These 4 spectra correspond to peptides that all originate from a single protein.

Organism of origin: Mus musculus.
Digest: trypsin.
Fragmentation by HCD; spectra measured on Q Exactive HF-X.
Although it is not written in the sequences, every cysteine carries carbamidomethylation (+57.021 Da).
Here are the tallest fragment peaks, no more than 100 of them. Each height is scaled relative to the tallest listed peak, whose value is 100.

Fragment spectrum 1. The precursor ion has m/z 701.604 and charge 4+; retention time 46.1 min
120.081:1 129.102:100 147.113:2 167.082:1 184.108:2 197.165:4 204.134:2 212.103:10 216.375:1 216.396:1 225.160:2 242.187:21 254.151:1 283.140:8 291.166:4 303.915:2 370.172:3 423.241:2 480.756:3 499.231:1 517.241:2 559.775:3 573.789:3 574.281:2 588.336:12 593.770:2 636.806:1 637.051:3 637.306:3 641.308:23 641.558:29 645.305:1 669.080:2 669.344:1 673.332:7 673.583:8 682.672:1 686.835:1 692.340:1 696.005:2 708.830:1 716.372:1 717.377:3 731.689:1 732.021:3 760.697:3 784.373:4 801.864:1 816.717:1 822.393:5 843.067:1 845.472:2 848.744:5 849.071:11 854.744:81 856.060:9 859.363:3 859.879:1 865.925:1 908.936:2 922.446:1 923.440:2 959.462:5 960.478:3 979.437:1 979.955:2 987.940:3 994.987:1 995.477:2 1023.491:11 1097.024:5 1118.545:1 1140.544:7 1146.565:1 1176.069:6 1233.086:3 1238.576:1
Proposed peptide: LKPNASFGATSSRNPEGEDKEPSISGK (99%)
Fragment ions: 147.113 -> y1+, 204.134 -> y2+, 291.166 -> y3+, 588.336 -> y6+, 717.377 -> y7+, 845.472 -> y8+, 423.241 -> y8++, 480.756 -> y9++, 1146.565 -> y11+, 573.789 -> y11++, 686.835 -> y13++, 908.936 -> y17++, 959.462 -> y18++, 994.987 -> y19++, 1023.491 -> y20++, 682.672 -> y20+++, 1097.024 -> y21++, 731.689 -> y21+++, 1140.544 -> y22++, 760.697 -> y22+++, 1176.069 -> y23++, 784.373 -> y23+++, 1233.086 -> y24++, 822.393 -> y24+++, 854.744 -> y25+++, 641.308 -> y25++++, 673.332 -> y26++++, 242.187 -> b2+, 716.372 -> b14++, 922.446 -> b18++, 979.955 -> b19++, 129.102 -> y1-H2O+, 225.160 -> b2-NH3+, 254.151 -> b5-NH3++, 184.108 -> int. PN-CO, 212.103 -> int. PN, 283.140 -> int. PNA, 370.172 -> int. PNAS, 517.241 -> int. PNASF, 120.081 -> imm F, 641.558 -> y25++++ M+1, 673.583 -> y26++++ M+1, 732.021 -> y21+++ M+1

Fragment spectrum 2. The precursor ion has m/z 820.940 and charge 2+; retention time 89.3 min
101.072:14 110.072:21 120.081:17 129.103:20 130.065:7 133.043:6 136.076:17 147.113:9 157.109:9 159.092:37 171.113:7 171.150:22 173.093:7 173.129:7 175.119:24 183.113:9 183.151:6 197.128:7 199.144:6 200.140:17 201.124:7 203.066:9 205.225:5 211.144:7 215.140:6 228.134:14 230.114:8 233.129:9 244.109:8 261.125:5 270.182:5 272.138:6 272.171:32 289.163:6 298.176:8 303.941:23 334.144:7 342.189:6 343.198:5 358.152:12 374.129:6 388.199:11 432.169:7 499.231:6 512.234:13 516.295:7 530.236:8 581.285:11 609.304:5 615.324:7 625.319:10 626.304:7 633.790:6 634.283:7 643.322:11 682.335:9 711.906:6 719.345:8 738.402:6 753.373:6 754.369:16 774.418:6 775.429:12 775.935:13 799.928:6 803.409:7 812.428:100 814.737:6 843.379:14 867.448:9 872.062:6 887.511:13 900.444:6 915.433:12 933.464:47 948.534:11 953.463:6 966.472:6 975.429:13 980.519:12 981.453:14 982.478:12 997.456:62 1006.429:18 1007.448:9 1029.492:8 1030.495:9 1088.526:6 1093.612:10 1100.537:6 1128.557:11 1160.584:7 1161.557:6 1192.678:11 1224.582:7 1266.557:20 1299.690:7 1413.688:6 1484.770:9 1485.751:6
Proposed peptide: RGQPWEIILVCNR (99%)
Fragment ions: 175.119 -> y1+, 289.163 -> y2+, 774.418 -> y6+, 887.511 -> y7+, 1299.690 -> y10+, 1484.770 -> y12+, 342.189 -> b3+, 625.319 -> b5+, 754.369 -> b6+, 867.448 -> b7+, 980.519 -> b8+, 1093.612 -> b9+, 1192.678 -> b10+, 157.109 -> y1-H2O+, 272.138 -> y2-NH3+, 432.169 -> y3-NH3+, 812.428 -> precursor-NH3++, 101.072 -> imm Q, 133.043 -> imm C(cam), 159.092 -> imm W

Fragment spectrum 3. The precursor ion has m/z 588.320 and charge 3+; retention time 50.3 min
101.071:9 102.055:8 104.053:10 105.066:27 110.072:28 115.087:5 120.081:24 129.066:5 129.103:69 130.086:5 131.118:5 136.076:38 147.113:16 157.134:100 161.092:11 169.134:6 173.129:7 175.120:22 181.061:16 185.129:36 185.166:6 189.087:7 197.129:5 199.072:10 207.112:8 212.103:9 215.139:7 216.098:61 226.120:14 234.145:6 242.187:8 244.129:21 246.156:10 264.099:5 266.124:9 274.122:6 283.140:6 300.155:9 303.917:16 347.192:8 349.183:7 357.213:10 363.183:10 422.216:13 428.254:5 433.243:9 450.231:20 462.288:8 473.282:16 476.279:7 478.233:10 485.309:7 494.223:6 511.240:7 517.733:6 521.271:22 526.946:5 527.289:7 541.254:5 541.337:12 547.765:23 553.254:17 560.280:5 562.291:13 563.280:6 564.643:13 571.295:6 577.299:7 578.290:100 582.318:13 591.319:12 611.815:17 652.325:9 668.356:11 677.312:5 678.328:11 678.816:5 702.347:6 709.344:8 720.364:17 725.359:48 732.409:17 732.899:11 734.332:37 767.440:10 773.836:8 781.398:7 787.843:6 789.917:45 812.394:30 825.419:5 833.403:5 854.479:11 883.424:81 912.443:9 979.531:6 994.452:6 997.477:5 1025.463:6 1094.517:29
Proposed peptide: ALDKLKPNASFGATSSR (99%)
Fragment ions: 175.120 -> y1+, 349.183 -> y3+, 450.231 -> y4+, 521.271 -> y5+, 578.290 -> y6+, 725.359 -> y7+, 363.183 -> y7++, 812.394 -> y8+, 883.424 -> y9+, 997.477 -> y10+, 1094.517 -> y11+, 547.765 -> y11++, 611.815 -> y12++, 668.356 -> y13++, 732.409 -> y14++, 789.917 -> y15++, 526.946 -> y15+++, 564.643 -> y16+++, 185.129 -> b2+, 300.155 -> b3+, 428.254 -> b4+, 541.337 -> b5+, 476.279 -> b9++, 560.280 -> y6-H2O+, 781.398 -> y15-NH3++, 157.134 -> a2+, 582.318 -> precursor-H2O+++, 101.071 -> int. GA-CO, 129.066 -> int. GA, 161.092 -> int. TS-CO, 189.087 -> int. TS, 212.103 -> int. PN, 242.187 -> int. KL, 244.129 -> int. DK, 283.140 -> int. PNA, 357.213 -> int. LDK, 485.309 -> int. DKLK, 120.081 -> imm F
Further peaks fit a co-eluting peptide: HQGVMVGMGQKDSYVGDEAQSK [z=4] - 147.113 -> y1+, 234.145 -> y2+, 266.124 -> b2+, 422.216 -> b4+, 433.243 -> y4+, 553.254 -> b5+, 652.325 -> b6+, 677.312 -> y6+, 709.344 -> b7+, 734.332 -> y7+, 833.403 -> y8+, 1025.463 -> b10+

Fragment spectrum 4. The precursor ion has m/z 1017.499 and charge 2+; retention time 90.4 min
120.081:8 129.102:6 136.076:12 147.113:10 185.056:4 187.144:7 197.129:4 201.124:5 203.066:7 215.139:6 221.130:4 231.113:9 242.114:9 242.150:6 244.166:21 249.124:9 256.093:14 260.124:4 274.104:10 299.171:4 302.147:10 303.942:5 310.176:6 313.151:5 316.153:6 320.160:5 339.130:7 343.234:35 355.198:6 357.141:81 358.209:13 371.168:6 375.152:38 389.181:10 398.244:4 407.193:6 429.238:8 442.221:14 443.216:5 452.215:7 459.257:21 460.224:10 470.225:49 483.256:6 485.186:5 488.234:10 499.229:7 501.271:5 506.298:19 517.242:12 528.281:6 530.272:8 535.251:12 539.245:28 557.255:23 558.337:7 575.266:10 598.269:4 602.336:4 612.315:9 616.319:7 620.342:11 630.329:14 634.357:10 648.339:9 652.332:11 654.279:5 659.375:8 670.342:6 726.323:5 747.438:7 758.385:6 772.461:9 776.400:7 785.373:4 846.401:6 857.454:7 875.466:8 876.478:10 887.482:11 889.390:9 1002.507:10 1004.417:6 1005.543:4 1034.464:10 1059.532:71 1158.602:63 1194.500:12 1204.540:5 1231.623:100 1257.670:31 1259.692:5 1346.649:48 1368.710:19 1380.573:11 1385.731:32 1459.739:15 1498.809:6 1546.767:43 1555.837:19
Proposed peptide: DSATISLDPEEEIQYPVK (99%)
Fragment ions: 147.113 -> y1+, 343.234 -> y3+, 506.298 -> y4+, 634.357 -> y5+, 747.438 -> y6+, 876.478 -> y7+, 1231.623 -> y10+, 616.319 -> y10++, 1346.649 -> y11+, 1459.739 -> y12+, 1546.767 -> y13+, 203.066 -> b2+, 274.104 -> b3+, 375.152 -> b4+, 488.234 -> b5+, 575.266 -> b6+, 129.102 -> y1-H2O+, 185.056 -> b2-H2O+, 256.093 -> b3-H2O+, 357.141 -> b4-H2O+, 470.225 -> b5-H2O+, 557.255 -> b6-H2O+, 670.342 -> b7-H2O+, 785.373 -> b8-H2O+, 187.144 -> int. TI-CO, 197.129 -> int. PV, 201.124 -> int. IS, 215.139 -> int. TI, 242.114 -> int. SAT-H2O, 242.150 -> int. IQ, 260.124 -> int. SAT, 316.153 -> int. SLD, 389.181 -> int. QYP, 429.238 -> int. ISLD, 485.186 -> int. PEEE, 598.269 -> int. PEEEI, 136.076 -> imm Y

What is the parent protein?
Protein-glutamine gamma-glutamyltransferase E (Tgm3, Q08189).

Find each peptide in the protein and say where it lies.
RGQPWEIILVCNR (34-46), ALDKLKPNASFGATSSR (456-472), LKPNASFGATSSRNPEGEDKEPSISGK (460-486), DSATISLDPEEEIQYPVK (537-554).

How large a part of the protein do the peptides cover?
In residues: 62 of 693, or 9%.